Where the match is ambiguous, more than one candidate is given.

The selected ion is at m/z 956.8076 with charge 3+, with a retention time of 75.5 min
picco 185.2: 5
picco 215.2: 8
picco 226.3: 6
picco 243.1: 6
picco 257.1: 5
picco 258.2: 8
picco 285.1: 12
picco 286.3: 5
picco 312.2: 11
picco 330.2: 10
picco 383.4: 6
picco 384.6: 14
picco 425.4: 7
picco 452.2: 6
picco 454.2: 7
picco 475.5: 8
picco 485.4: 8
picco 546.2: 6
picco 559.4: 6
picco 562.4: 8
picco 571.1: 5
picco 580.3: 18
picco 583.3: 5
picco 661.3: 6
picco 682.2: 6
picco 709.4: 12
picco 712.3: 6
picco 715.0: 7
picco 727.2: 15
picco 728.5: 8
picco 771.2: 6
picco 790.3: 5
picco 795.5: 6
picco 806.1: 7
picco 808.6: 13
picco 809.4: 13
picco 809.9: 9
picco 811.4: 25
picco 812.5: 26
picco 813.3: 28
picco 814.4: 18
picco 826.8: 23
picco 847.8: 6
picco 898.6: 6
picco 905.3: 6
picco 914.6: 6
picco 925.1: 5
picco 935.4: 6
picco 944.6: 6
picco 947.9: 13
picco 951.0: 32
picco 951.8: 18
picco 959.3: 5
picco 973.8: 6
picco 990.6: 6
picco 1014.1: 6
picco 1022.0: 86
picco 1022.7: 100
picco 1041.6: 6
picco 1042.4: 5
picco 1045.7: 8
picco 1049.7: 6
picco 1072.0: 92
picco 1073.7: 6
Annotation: {"215.2": "a2", "243.1": "b2", "258.2": "y4(2+)", "312.2": "b3-H2O", "330.2": "b3", "562.4": "b5-H2O", "580.3": "b5", "709.4": "b6-H2O", "727.2": "b6", "808.6": "b7-H2O", "809.9": "y20(3+)", "951.0": "parent-H2O(3+)", "1022.0": "y17(2+)", "1072.0": "y18(2+)"}
Candidates:
* ELSIHFVPGC(cam)C(cam)QLVEEEVNIPSRR, probability 99%
Intensity explained: 38%; Protein match: Methionine adenosyltransferase 2 subunit beta (Mat2b, Q99LB6); Taxon: Mus musculus; Observed mass: 2867.401 Da; Order not shown by the fragments: E1-L2, P8-I20, P21-R24

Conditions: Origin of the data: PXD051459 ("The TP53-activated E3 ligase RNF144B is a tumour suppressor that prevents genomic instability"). The specimen is from Mus musculus. The sample: material: oncogene-expressing (E1A, HRas G12V) mouse embryonic fibroblasts; genotype: Rnf144b knockdown (shRNA); medium: DMEM with 10% FBS. The protease here was trypsin. The mass spectrometer used was Orbitrap Eclipse, with HCD as the fragmentation method. The fragment scans are low resolution (about ±0.5 m/z).